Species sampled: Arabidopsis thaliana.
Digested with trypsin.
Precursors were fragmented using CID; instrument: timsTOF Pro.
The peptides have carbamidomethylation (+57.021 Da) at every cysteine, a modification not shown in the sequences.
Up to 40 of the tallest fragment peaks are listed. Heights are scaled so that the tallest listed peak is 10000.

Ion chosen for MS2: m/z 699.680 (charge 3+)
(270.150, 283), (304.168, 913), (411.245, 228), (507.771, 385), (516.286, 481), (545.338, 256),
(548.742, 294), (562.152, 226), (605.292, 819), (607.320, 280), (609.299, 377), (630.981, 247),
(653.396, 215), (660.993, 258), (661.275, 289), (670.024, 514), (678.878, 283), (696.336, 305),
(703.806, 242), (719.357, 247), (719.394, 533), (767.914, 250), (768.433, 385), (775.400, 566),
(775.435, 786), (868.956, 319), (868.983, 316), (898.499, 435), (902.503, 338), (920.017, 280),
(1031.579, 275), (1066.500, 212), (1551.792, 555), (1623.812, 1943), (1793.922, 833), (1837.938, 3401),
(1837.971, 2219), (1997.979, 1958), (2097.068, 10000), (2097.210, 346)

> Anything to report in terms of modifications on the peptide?
No reportable modification.

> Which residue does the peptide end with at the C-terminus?
Arginine (R)

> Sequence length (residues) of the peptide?
Number of residues: 18.

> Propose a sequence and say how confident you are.
VCTLADKYDQKGLSVDER (confidence 0.99)

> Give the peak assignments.
m/z 304.168: y2
m/z 507.771: y9-NH3^2+
m/z 516.286: y9^2+
m/z 605.292: y5
m/z 719.357: y12^2+
m/z 775.400: y7
m/z 868.956: y15^2+
m/z 1066.500: b9
m/z 1623.812: y14
m/z 1793.922: b16
m/z 1837.938: y16
m/z 1997.979: y17

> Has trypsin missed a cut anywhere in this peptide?
Cleavage did not occur after K7 and K11; the total is 2.